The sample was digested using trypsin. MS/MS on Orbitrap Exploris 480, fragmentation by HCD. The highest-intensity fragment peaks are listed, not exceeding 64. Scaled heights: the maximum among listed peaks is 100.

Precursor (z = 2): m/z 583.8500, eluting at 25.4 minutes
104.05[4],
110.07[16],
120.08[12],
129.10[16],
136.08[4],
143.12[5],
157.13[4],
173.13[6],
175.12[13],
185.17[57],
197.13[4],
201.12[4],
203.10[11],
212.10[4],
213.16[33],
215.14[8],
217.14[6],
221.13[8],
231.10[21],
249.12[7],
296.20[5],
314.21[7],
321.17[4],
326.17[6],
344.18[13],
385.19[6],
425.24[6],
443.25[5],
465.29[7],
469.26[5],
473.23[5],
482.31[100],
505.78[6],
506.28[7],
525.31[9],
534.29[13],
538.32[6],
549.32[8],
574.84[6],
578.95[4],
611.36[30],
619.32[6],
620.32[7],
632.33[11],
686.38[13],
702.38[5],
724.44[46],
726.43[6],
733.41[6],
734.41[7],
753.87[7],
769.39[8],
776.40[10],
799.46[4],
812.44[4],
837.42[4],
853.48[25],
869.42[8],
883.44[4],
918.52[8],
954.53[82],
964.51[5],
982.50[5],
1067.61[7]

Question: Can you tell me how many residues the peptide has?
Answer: Its length is 10 residues.

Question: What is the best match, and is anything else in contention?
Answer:
1. VLTELEPPIR 99%

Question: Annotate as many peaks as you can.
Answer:
  175.12 y1
  482.31 y4
  611.36 y5
  724.44 y6
  853.48 y7
  954.53 y8
  1067.61 y9
  213.16 b2
  314.21 b3
  443.25 b4
  465.29 y4-NH3
  469.26 y8-NH3++
  525.31 y9-H2O++
  296.20 b3-H2O
  425.24 b4-H2O
  538.32 b5-H2O
  185.17 a2
  574.84 precursor-H2O++
  197.13 internal LT-H2O
  203.10 internal TE-CO
  215.14 internal LT
  231.10 internal TE
  326.17 internal LTE-H2O
  344.18 internal LTE
  473.23 internal TELE